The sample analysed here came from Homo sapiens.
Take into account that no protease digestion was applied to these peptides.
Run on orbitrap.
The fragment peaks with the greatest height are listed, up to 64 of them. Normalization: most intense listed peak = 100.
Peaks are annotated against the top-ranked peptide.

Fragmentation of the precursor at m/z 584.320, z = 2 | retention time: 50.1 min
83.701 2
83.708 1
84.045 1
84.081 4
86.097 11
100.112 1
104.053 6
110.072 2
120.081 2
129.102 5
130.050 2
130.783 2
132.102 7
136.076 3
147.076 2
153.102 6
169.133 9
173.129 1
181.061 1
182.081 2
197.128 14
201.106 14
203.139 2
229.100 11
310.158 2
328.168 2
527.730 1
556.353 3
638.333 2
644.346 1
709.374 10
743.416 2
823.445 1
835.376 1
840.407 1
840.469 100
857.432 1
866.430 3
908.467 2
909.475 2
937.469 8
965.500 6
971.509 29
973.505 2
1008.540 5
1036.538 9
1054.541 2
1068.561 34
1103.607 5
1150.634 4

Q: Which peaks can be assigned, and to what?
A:
132.102	y1 +L
203.139	y2 +A
644.346	y8
743.416	y9 +V
840.469	y10 +P
971.509	y11 +M
1068.561	y12 +P
197.128	b2 +VP
328.168	b3 +M
965.500	b11
1036.538	b12 +A
823.445	y10-NH3
310.158	b3-H2O
169.133	a2
1008.540	a12
201.106	int(PM-CO)
229.100	int(PM)
86.097	Imm-L/I
104.053	Imm-M

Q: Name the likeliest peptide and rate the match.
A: VPMPVRGGGGGAL
Chance of being right: 0.99

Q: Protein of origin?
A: Transcription factor SOX-8 (SOX8, P57073), residues 84 to 96.